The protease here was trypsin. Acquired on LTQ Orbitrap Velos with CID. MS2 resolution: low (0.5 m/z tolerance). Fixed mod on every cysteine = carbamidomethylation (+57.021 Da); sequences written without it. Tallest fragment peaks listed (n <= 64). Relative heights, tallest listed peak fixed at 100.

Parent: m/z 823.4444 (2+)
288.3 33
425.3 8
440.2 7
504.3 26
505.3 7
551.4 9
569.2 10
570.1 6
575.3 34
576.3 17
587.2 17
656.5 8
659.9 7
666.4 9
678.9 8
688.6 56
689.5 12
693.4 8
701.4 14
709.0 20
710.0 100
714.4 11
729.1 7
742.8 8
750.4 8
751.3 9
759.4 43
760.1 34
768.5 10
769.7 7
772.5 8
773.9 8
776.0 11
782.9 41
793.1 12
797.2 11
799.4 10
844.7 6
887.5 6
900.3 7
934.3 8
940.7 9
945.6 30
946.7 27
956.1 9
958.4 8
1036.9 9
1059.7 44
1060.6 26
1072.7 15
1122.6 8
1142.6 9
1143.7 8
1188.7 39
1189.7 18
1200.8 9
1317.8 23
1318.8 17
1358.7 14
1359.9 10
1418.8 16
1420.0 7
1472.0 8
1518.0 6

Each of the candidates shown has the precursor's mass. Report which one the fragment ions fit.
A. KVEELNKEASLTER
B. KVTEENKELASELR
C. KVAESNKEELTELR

B, that is, KVTEENKELASELR. The number of matched b and y ions is 5 for A, 18 for B and 8 for C.

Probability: 0.99
Peak annotations:
288.3 → y2
440.2 → b4-18
504.3 → y4
505.3 → y4 13C
569.2 → b5-18
575.3 → y5
576.3 → y5 13C
688.6 → y6
689.5 → y6 13C
701.4 → b6
710.0 → y12^2
750.4 → y13-18^2
759.4 → y13^2
799.4 → y7-18
945.6 → y8
958.4 → b8
1059.7 → y9
1060.6 → y9 13C
1142.6 → b10
1143.7 → b10 13C
1188.7 → y10
1189.7 → y10 13C
1317.8 → y11
1318.8 → y11 13C
1358.7 → b12
1359.9 → b12 13C
1418.8 → y12
1518.0 → y13